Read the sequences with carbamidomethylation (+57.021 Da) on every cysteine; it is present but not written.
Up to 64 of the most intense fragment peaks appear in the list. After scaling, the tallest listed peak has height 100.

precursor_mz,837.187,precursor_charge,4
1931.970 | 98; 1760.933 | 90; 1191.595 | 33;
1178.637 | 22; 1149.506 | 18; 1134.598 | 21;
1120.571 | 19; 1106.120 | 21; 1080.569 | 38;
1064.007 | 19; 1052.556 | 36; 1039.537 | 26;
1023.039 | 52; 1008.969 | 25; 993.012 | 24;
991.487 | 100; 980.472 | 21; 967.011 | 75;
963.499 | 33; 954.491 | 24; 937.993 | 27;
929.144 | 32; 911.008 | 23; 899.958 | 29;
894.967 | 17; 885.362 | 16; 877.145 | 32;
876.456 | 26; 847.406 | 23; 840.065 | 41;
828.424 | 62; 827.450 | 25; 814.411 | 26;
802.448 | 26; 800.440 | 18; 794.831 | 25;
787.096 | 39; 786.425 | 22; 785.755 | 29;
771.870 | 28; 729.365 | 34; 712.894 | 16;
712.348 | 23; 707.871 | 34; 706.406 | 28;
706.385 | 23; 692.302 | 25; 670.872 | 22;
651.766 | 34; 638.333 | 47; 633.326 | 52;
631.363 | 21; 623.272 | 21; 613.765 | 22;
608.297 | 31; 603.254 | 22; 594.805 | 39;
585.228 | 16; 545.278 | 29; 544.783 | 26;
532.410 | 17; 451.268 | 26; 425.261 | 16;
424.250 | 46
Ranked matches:
  LLHSDYVYPVNIGNPDEITIKDFAEEIIK (prob. 0.90)
Mods: none
Calculated monoisotopic mass: 3344.7180 Da
Bonds covered: 10 of 28
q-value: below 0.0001
Fragment assignments:
451.268	b4
544.783	b9²⁺
631.363	y5
707.871	b12²⁺
729.365	b6
785.755	y21³⁺
828.424	b7
937.993	y16²⁺
963.499	a8
991.487	b8
1023.039	y18²⁺
1760.933	y15
1931.970	y17

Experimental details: The material is from Flavobacterium johnsoniae. Cleaved with trypsin. Acquired on timsTOF Pro.